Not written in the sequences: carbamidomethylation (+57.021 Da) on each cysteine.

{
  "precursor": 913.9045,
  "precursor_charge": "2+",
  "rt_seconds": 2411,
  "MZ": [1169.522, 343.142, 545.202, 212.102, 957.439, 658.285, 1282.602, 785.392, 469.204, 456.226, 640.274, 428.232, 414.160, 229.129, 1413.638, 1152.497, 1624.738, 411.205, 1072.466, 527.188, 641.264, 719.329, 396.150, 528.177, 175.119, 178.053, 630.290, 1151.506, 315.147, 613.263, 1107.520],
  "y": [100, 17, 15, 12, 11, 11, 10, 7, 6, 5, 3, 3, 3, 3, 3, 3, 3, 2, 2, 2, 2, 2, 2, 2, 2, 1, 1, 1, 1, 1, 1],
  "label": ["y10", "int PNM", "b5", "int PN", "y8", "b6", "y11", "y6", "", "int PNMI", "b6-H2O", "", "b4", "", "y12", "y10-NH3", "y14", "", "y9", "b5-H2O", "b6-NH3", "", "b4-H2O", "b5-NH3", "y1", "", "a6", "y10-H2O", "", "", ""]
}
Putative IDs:
1. SDPNMIPDGDFNSYVR | high
Chemical formula: C78H115N21O28S | Calculated monoisotopic mass: 1825.7941 Da | Precursor mass error: +0.2 ppm | Explained intensity: 91% | Bonds covered: 8 of 15 | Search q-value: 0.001 | Residues the ladder does not order: S1-D2, P3-N4, G9-D10, F11-V15

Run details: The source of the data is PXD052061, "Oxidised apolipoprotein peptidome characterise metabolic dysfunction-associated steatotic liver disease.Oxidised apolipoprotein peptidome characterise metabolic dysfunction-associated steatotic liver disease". The sample was sourced from Homo sapiens. Prep note: protease digestion skipped. MS instrument: Q Exactive.